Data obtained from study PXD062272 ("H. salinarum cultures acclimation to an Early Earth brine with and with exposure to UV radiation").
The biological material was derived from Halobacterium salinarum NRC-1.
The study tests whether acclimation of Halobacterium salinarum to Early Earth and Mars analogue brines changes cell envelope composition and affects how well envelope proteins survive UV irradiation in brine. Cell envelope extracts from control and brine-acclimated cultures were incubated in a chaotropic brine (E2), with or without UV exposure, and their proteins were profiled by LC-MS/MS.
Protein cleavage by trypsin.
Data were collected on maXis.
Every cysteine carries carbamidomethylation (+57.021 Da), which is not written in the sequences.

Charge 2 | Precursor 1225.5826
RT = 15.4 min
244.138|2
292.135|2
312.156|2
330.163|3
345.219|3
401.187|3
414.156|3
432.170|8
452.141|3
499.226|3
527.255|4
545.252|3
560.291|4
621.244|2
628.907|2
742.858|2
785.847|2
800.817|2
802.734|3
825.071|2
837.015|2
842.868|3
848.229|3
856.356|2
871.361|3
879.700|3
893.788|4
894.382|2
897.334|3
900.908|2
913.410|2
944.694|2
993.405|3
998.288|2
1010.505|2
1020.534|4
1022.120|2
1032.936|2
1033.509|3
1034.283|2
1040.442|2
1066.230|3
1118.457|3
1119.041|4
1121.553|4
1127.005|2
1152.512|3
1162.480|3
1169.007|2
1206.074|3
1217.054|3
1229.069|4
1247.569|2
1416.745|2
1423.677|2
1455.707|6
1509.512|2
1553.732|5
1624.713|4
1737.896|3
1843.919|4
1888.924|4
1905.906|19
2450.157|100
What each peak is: 1121.553 [y10] | 1905.906 [y18] | 432.170 [b4] | 545.252 [b5] | 414.156 [b4-H2O] | 1217.054 [p-NH3^2+] | 2450.157 [p]
Peptide: SQSEIPALDSATEQGQFTNTPTK (60%)
Measured neutral mass: 2449.151 Da